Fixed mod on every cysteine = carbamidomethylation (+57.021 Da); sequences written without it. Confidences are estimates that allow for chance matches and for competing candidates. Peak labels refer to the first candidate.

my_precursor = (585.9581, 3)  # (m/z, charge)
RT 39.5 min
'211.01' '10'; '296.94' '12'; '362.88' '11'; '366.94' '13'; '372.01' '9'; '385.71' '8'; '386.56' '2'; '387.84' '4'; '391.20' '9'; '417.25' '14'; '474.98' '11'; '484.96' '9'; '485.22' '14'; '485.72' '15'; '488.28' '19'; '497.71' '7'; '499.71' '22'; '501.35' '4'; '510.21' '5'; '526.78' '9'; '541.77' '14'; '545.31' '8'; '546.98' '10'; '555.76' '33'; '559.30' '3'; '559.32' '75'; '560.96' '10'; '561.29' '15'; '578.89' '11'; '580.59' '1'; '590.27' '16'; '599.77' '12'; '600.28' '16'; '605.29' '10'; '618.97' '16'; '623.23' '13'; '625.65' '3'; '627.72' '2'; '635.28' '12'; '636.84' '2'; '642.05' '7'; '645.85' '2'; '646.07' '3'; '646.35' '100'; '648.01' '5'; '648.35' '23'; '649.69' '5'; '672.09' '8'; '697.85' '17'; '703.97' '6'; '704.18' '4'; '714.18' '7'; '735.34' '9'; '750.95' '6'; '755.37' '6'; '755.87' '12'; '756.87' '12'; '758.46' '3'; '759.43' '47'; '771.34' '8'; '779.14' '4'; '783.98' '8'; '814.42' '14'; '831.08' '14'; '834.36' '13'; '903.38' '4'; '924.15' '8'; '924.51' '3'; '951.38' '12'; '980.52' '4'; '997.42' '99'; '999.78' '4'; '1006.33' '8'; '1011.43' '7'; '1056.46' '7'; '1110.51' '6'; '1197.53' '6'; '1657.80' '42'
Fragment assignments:
y4 488.28
y6 646.35
y7 759.43
b9 997.42
b10 1110.51
Likeliest peptide: EFGM(+15.99)SVTTQLASIEAR
Conf.: 90%
Monoisotopic mass: 1754.8509 Da
Mass error: +0.9 ppm
Explained intensity: 26%
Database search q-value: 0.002
Order not shown by the fragments: E1-Q9, A11-S12, I13-R16

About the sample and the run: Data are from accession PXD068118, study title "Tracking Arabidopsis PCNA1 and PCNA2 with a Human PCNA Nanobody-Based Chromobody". The biological source of the sample is Arabidopsis thaliana. Recorded for this sample: material: flower buds; treatment: pull-down with RFP-Trap; extract: formaldehyde cross-linked RFP-Trap immunoprecipitate. The protein sample was treated with trypsin for digestion. These spectra were measured on timsTOF Pro 2.